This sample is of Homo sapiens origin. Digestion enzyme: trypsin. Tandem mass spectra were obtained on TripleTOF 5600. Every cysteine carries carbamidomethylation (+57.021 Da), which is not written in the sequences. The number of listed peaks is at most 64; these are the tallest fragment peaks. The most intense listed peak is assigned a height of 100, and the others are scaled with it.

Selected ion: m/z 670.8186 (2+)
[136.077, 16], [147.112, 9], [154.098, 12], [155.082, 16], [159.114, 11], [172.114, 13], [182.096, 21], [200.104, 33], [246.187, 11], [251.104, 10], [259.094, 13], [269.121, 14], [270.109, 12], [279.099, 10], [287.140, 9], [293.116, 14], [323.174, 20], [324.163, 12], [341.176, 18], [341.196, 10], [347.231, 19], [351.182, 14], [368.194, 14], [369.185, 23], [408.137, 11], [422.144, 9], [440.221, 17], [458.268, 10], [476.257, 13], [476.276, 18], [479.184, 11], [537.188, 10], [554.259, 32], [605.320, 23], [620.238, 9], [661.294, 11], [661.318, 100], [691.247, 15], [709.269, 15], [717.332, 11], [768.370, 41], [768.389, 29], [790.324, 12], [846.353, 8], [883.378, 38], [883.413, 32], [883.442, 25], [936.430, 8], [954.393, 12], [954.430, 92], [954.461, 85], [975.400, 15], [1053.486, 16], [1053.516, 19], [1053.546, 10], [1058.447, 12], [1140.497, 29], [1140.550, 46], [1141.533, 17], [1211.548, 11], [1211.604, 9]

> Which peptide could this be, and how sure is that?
{"EEKWYSEELK": "90%"}

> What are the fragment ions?
y7 at 954.461 | y6 at 768.370 | y5 at 605.320 | b3-H2O at 369.185 | Y immonium at 136.077 | b2 at 259.094 | y9 at 1211.604 | y1 at 147.112

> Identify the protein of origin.
Early endosome antigen 1 (EEA1, Q15075), residues 101 to 110.